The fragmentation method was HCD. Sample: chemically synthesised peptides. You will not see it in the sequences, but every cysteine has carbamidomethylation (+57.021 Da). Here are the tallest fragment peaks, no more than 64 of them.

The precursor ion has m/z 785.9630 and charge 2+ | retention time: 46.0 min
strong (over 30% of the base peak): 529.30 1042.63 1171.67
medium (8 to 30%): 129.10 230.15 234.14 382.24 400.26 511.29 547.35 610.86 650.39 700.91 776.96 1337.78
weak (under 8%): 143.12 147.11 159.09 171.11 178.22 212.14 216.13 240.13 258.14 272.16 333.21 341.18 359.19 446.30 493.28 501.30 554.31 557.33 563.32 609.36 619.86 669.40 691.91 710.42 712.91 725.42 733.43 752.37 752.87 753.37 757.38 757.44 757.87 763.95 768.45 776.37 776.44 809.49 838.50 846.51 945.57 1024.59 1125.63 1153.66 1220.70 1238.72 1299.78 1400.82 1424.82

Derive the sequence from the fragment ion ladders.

The 2+ precursor at m/z 785.9630 corresponds to a neutral mass of 1569.911 Da.

Reading the y ions from the C-terminus, with water plus a proton (19.018) as the start:
y1 147.11: +128.09 = K
y2 234.14: +87.03 = S
y3 333.21: +99.07 = V
y4 446.30: +113.09 = L/I
y5 547.35: +101.05 = T
y6 733.43: +186.08 = W
y7 846.51: +113.08 = L/I
y8 945.57: +99.06 = V
y9 1042.63: +97.06 = P
y10 1171.67: +129.04 = E
y11 1299.78: +128.11 = K
y12 1400.82: +101.04 = T
The gap from the last y ion to the whole peptide (MH+) is 170.10, which corresponds to a mass that would fit A + V, or G + L/I

b series | from N-terminus | start H+ (1.007):
b2 171.11: +170.10 = a mass that would fit A + V, or G + L/I
b3 272.16: +101.05 = T
b4 400.26: +128.10 = K
b5 529.30: +129.04 = E
b7 725.42: +196.12 = a mass that would fit P + V
b8 838.50: +113.08 = L/I
b9 1024.59: +186.09 = W
b10 1125.63: +101.04 = T
b11 1238.72: +113.09 = L/I
b12 1337.78: +99.06 = V
b13 1424.82: +87.04 = S
From the final b ion to the full peptide (MH+, water subtracted): 128.09 = K

Combined: <gap 170.10>TKEPVLWTLVSK. These steps give only the mass of each gap. Leu and Ile weigh the same, so both are written L.

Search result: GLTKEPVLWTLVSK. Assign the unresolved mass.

GL weighs 170.106, for the gap of 170.10.
Total: 1569.913 Da calculated, 1569.911 Da from the precursor.

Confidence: near certain
Assigned peaks: 129.10 is y1-H2O, 143.12 is a2, 147.11 is y1, 159.09 is Imm-W, 171.11 is b2, 212.14 is int. TK-H2O, 216.13 is y2-H2O, 230.15 is int. TK, 234.14 is y2, 240.13 is int. KE-H2O, 258.14 is int. KE, 272.16 is b3, 333.21 is y3, 341.18 is int. TKE-H2O, 359.19 is int. TKE, 382.24 is b4-H2O, 400.26 is b4, 446.30 is y4, 501.30 is a5, 511.29 is b5-H2O, 529.30 is b5, 547.35 is y5, 554.31 is b10-H2O²⁺, 563.32 is b10²⁺, 610.86 is b11-H2O²⁺, 619.86 is b11²⁺, 650.39 is y11²⁺, 669.40 is b12²⁺, 691.91 is y12-H2O²⁺, 700.91 is y12²⁺, 710.42 is int. PVLWTL, 712.91 is b13²⁺, 725.42 is b7, 733.43 is y6, 776.96 is prec-H2O²⁺, 838.50 is b8, 846.51 is y7, 945.57 is y8, 1024.59 is b9, 1042.63 is y9, 1125.63 is b10, 1153.66 is y10-H2O, 1171.67 is y10, 1220.70 is b11-H2O, 1238.72 is b11, 1299.78 is y11, 1337.78 is b12, 1400.82 is y12, 1424.82 is b13